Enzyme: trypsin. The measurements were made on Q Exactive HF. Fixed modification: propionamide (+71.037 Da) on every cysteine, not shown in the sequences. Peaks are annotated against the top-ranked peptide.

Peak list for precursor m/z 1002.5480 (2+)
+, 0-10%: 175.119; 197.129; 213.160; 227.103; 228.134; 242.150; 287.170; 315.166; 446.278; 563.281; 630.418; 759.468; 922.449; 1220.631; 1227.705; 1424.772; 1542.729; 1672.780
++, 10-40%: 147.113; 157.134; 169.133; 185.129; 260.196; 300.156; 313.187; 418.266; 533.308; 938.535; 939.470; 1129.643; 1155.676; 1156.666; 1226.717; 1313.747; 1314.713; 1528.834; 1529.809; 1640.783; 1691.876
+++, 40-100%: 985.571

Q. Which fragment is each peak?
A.
- 147.11: y1
- 157.13: a2
- 185.13: b2
- 227.10: internal PE
- 242.15: internal LQ
- 260.20: y2
- 313.19: b3
- 446.28: y3
- 533.31: y4
- 563.28: b5
- 759.47: y6
- 985.57: y8
- 1155.68: y10
- 1226.72: y11
- 1313.75: y12
- 1424.77: y13-NH3
- 1528.83: y14

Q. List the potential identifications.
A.
1. ALQYSQSAGIPELLSWLK [fairly high, 95%]
Likely interfering peptide: QFAAIHAEAPEFVEM[Oxidation]SVEQEILVTGIK, charge 3, m/z 1001.51; its peaks: y4 418.27, y6 630.42, b9 939.47, y10 1129.64